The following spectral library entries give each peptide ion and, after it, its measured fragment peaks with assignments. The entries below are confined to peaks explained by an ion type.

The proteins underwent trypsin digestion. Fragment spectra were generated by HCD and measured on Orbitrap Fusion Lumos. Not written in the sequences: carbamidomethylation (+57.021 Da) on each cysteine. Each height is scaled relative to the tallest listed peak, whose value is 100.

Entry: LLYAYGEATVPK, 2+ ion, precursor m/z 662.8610
102.0555	5	immonium E
129.1028	23	y1-H2O+
130.0868	5	y1-NH3+
136.0763	84	immonium Y
147.1134	11	y1+
173.1291	11	internal TV-CO
197.1292	6	internal VP
199.1812	100	a2+
201.1241	7	internal TV
207.1136	32	internal YA-CO
226.1560	8	y2-H2O+
227.1764	54	b2+
235.1087	22	internal YA
244.1666	58	y2+
249.1608	10	internal LY-CO
258.1095	4	internal GEA
277.1560	7	internal LY
343.2356	8	y3+
348.1934	12	internal LYA
390.2406	18	b3+
398.1727	5	internal YAY
421.1739	8	internal AYGE
444.2839	5	y4+
461.2780	6	b4+
515.3213	8	y5+
644.3640	5	y6+
701.3856	28	y7+
864.4490	33	y8+
935.4865	26	y9+
1098.5505	21	y10+
ID confidence: confident, 99%

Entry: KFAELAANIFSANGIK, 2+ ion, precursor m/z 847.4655
120.0812	50	immonium F
129.1026	100	y1-H2O+
130.0866	19	y1-NH3+
147.1132	34	y1+
257.1255	16	internal AAN
276.1717	13	b2+
299.1726	18	internal ANI
431.2635	12	y4+
589.3345	33	b5+
660.3737	12	b6+
736.4003	25	y7+
845.4468	13	b8+
963.5273	20	y9+
1034.5642	29	y10+
1105.6014	38	b10+
1218.6880	17	y12+
1418.7655	13	y14+
ID confidence: confident, 99%